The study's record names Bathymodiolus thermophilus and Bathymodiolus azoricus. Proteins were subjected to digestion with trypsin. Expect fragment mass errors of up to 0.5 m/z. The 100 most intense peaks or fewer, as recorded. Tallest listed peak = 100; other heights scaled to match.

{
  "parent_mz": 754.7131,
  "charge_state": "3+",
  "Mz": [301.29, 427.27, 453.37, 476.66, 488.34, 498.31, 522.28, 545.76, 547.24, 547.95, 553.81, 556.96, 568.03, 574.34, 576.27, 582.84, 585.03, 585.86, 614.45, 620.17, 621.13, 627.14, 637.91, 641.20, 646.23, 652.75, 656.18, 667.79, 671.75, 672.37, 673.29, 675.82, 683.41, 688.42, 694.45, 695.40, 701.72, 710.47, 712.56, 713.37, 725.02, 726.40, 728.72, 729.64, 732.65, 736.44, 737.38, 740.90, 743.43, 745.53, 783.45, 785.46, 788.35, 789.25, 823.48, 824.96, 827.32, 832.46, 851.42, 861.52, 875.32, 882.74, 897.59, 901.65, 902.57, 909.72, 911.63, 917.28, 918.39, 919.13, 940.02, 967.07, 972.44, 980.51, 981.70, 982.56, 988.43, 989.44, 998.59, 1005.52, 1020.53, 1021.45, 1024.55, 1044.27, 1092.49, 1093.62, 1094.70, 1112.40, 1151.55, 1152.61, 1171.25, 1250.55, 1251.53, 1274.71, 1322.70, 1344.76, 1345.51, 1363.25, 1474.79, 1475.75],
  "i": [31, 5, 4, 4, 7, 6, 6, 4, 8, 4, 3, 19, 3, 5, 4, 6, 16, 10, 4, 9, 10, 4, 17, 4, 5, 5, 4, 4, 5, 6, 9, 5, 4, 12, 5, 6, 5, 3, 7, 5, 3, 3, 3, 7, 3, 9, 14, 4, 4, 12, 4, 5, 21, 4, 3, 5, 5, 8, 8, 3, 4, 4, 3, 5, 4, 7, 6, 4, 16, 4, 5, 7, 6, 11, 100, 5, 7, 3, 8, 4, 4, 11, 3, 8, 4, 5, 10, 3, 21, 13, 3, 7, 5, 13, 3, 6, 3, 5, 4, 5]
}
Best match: AGNAIATIAQSIYSLDQDEPGK
Confidence in the match: 0.99
Modifications: none
Chemical formula: C97H156N26O36
Order not fixed by the main ion series: A1-I5, S14-L15, Q17-E19, P20-K22
Interpreted peaks:
| m/z | ion |
|---|---|
| 301.29 | y3 |
| 673.29 | y6 |
| 788.35 | y7 |
| 988.43 | y9 |
| 1151.55 | y10 |
| 832.46 | y15²⁺ |
| 918.39 | y17²⁺ |
| 427.27 | b5 |
| 498.31 | b6 |
| 712.56 | b8 |
| 783.45 | b9 |
| 911.63 | b10 |
| 998.59 | b11 |
| 1274.71 | b13 |
| 637.91 | b13²⁺ |
| 1474.79 | b15 |
| 981.70 | b19²⁺ |
| 694.45 | b8-H2O |
| 695.40 | b8-NH3 |
| 980.51 | b11-H2O |
| 1093.62 | b12-H2O |
| 789.25 | y7 13C |
| 989.44 | y9 13C |
| 1152.61 | y10 13C |